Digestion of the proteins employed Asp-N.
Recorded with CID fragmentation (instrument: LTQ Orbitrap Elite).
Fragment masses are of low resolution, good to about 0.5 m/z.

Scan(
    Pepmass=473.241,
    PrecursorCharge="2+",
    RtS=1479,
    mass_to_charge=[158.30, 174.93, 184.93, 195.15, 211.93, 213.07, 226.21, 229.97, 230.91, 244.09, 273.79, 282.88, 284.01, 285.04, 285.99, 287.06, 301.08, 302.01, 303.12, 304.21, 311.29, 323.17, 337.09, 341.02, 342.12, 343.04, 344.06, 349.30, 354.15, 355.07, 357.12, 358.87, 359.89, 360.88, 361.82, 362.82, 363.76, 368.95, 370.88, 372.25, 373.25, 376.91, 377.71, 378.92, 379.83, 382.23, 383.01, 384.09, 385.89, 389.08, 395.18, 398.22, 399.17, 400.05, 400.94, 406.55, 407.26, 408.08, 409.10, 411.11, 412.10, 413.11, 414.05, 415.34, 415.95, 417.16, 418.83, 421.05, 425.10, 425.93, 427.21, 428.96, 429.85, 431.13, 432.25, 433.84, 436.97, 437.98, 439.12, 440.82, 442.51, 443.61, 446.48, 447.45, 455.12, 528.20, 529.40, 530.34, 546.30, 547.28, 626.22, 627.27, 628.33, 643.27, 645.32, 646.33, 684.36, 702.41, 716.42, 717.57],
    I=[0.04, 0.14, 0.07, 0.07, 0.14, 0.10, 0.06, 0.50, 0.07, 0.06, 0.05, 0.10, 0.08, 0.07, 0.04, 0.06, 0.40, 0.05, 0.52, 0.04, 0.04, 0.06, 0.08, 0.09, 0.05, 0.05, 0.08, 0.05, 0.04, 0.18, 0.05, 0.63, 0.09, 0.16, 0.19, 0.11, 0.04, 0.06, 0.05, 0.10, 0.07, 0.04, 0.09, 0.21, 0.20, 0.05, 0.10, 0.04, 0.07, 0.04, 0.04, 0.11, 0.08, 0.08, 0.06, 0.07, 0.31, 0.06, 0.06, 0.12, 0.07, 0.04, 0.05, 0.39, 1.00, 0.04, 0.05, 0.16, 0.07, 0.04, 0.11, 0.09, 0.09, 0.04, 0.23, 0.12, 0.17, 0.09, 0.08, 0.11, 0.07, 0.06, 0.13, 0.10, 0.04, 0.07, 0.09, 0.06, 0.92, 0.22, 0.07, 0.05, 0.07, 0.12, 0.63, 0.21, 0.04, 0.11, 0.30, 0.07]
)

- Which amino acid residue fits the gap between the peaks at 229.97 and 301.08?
  Taking the difference yields 71.11, in agreement with alanine (A), residue mass 71.04.

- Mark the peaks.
  303.12: y2, 432.25: y3, 546.30: y4, 645.32: y5, 716.42: y6, 358.87: y6++, 415.95: y7++, 229.97: b2, 301.08: b3, 643.27: b6, 628.33: y5-NH3, 382.23: b4-H2O, 626.22: b6-NH3, 547.28: y4 M+1, 646.33: y5 M+1, 717.57: y6 M+1

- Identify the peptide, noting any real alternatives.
  DNAVNEKR (99%)

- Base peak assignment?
  m/z 415.95: y7++, the last 7 residues (NAVNEKR), charge 2+.

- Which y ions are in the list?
  y2, y3, y4, y5, y6 and y7.

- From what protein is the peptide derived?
  Uncharacterized protein C63.14 (SPCC63.14, Q9Y7U0), residues 853 to 860.

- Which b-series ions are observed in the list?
  b2, b3 and b6.